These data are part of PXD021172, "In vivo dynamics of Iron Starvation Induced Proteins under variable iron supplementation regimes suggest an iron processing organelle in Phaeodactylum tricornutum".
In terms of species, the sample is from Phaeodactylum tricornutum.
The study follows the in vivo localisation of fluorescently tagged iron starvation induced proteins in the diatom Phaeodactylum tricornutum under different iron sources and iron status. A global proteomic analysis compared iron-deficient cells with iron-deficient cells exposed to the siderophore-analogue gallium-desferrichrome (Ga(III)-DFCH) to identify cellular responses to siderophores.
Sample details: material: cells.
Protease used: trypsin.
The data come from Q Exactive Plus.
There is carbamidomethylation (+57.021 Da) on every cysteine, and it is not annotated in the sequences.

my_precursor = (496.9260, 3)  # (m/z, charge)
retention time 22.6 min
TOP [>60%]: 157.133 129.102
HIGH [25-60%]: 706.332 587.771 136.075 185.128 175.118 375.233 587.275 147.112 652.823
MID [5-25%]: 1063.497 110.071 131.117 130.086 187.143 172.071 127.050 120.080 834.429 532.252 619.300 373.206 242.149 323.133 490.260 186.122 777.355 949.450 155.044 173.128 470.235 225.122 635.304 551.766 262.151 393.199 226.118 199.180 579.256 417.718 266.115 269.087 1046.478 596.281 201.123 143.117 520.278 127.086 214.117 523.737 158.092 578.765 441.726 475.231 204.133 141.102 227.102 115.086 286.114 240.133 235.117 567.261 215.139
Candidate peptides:
1. ALLQNDKSEDLSR 99%
Chemical formula: C61H105N19O24
Mass error: -1.2 ppm
Intensity explained: 51%
Cleavages seen: 11 of 12
Ion assignments: 157.133 (a2), 706.332 (y6), 587.771 (y10-NH3^2), 185.128 (b2), 175.118 (y1), 375.233 (y3), 587.275 (y10-H2O^2), 652.823 (y11^2), 1063.497 (y9), 834.429 (y7), 532.252 (y9^2), 619.300 (y5), 242.149 (LQ internal), 490.260 (y4), 949.450 (y8), 173.128 (LS-CO internal), 262.151 (y2), 417.718 (y7^2), 1046.478 (y9-NH3), 596.281 (y10^2), 201.123 (LS internal), 523.737 (y9-NH3^2), 158.092 (y1-NH3), 475.231 (y8^2)